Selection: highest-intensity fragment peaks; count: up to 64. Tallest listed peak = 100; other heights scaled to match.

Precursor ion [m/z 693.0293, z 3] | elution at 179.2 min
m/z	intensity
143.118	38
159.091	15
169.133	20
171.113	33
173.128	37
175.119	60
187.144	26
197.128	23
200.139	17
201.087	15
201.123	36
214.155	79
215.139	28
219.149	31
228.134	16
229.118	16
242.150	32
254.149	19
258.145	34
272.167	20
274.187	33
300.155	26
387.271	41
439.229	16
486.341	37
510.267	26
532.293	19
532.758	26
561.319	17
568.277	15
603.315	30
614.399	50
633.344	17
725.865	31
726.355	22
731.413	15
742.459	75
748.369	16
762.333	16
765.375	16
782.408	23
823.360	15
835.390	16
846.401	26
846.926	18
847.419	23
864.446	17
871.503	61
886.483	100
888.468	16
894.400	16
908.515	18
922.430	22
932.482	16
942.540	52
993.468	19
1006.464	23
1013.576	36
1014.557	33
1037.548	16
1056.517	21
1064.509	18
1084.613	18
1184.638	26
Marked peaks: y(1) +R 175.119, y(2) +V 274.187, y(3) +L 387.271, y(4) +V 486.341, y(5) +Q 614.399, y(6) +Q 742.459, y(7) +E 871.503, y(8) +A 942.540, y(9) +A 1013.576, y(10) +A 1084.613, b(2) +[Carbamidomethyl]-AL 242.150, b(7) 846.401, b(8) +F 993.468, b(9) +A 1064.509, b(9) 2+ 532.758, b(10) 2+ +A 568.277, a(2) 214.155
Peptide: [Carbamidomethyl]-ALTDKEMFAAAEQQVLVR
Match probability: 55%
Other candidates: other (45%)
Precursor neutral mass: 2076.066 Da

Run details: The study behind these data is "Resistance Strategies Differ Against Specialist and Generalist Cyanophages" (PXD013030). Conditions of this sample: organism: Synechococcus; treatment: cyanophage infection. Enzyme: trypsin. Fragmentation by HCD; spectra measured on Q Exactive.